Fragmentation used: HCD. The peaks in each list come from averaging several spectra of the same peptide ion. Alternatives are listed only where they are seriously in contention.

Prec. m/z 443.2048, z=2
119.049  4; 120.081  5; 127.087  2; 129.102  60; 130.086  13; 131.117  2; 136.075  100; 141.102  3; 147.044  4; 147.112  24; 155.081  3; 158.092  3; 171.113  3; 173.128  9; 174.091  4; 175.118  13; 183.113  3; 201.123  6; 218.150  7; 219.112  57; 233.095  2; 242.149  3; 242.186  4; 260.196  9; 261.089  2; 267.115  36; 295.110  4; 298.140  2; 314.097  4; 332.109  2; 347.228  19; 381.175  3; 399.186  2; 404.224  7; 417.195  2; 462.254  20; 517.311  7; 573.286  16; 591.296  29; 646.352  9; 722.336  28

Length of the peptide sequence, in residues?
A total of 7 residues.

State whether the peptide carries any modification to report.
Yes, report deamidation on N4.

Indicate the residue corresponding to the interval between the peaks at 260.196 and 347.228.
The peaks are 87.032 apart, matching serine (S) with residue mass 87.032.

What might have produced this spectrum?
YMEN(deam)SLK
Certainty: 0.99

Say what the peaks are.
| m/z | ion |
|---|---|
| 147.112 | y1 +K |
| 260.196 | y2 +L |
| 347.228 | y3 +S |
| 462.254 | y4 +N(deam) |
| 591.296 | y5 +E |
| 722.336 | y6 +M |
| 295.110 | b2 +YM |
| 129.102 | y1-H2O |
| 130.086 | y1-NH3 |
| 242.186 | y2-H2O |
| 573.286 | y5-H2O |
| 267.115 | a2 |
| 173.128 | int(SL-CO) |
| 183.113 | int(SL-H2O) |
| 201.123 | int(SL) |
| 233.095 | int(ME-CO) |
| 261.089 | int(ME) |
| 314.097 | int(EN(deam)S-H2O) |
| 332.109 | int(EN(deam)S) |
| 136.075 | Imm-Y |

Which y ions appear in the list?
y1, y2, y3, y4, y5 and y6.